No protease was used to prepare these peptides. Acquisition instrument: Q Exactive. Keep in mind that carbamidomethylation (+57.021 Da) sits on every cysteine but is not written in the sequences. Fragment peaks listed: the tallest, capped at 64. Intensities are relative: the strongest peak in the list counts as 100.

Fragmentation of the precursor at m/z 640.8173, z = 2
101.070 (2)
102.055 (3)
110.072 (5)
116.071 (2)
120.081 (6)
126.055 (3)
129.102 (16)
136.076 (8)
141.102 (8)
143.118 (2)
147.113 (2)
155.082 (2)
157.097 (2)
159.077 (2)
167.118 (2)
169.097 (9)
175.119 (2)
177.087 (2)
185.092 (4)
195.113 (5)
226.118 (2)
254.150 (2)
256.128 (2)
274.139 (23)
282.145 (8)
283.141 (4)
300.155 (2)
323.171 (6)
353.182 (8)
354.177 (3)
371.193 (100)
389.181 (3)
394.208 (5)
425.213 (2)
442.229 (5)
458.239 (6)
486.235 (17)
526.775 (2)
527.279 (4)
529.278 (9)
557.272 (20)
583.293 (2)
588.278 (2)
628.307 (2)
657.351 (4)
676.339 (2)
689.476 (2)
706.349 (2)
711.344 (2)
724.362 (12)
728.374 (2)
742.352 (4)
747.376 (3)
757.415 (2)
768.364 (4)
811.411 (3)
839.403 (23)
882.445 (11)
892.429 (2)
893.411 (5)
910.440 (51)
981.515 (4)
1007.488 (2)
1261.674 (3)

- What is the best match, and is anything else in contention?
  APPGAYPGQAPPSA
Estimated probability: 99%

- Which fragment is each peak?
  [(371.193, "y4"), (910.440, "b10"), (274.139, "y3"), (839.403, "b9"), (557.272, "b6"), (486.235, "internal PPGAY"), (724.362, "y8"), (882.445, "a10"), (529.278, "a6"), (169.097, "b2"), (353.182, "y4-H2O"), (141.102, "a2"), (136.076, "Imm-Y"), (282.145, "internal PPS"), (323.171, "b4"), (394.208, "b5"), (195.113, "internal PP"), (893.411, "b10-NH3"), (442.229, "y5"), (185.092, "internal PS"), (283.141, "internal PGQ"), (811.411, "a9"), (354.177, "internal PGQA"), (389.181, "internal PGAY"), (226.118, "internal PGA"), (711.344, "b8"), (101.070, "Imm-Q"), (159.077, "y2-H2O"), (177.087, "y2"), (157.097, "internal PS-CO"), (256.128, "y3-H2O"), (892.429, "b10-H2O"), (706.349, "y8-H2O"), (1007.488, "b11"), (155.082, "internal PG"), (167.118, "internal PP-CO")]

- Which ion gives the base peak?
  The ion at m/z 371.193 is y4, corresponding to the last 4 residues (PPSA), charge 1+.

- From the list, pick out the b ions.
  b2, b4, b5, b6, b8, b9, b10 and b11.

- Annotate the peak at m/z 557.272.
  At m/z 557.272 the ion is b6, which denotes the first 6 residues (APPGAY), charge 1+.

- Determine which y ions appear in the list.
  y2, y3, y4, y5 and y8.